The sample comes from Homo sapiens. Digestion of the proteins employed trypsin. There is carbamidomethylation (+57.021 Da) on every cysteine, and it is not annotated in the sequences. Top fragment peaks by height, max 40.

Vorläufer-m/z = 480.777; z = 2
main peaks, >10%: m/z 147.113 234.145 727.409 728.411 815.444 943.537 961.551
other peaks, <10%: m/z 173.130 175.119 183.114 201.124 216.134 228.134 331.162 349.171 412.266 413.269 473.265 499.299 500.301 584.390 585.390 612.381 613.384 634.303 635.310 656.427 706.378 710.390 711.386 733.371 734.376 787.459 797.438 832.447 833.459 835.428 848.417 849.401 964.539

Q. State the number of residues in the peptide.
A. 9 residues.

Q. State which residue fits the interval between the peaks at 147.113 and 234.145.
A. The spacing comes out at 87.032. That corresponds to serine (S), residue mass 87.032.

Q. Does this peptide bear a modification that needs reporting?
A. The answer is no.

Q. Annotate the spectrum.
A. 147.113 = y1 +K, 234.145 = y2 +S, 349.171 = y3 +D, 412.266 = b4, 499.299 = b5 +S, 612.381 = b6 +I, 727.409 = b7 +D, 216.134 = y2-H2O, 331.162 = y3-H2O, 710.390 = b7-NH3, 584.390 = a6

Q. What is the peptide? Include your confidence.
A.
#1 RALASIDSK - very high

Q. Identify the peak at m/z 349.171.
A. The peak at m/z 349.171 belongs to y3, i.e. the last 3 residues (DSK), charge 1+.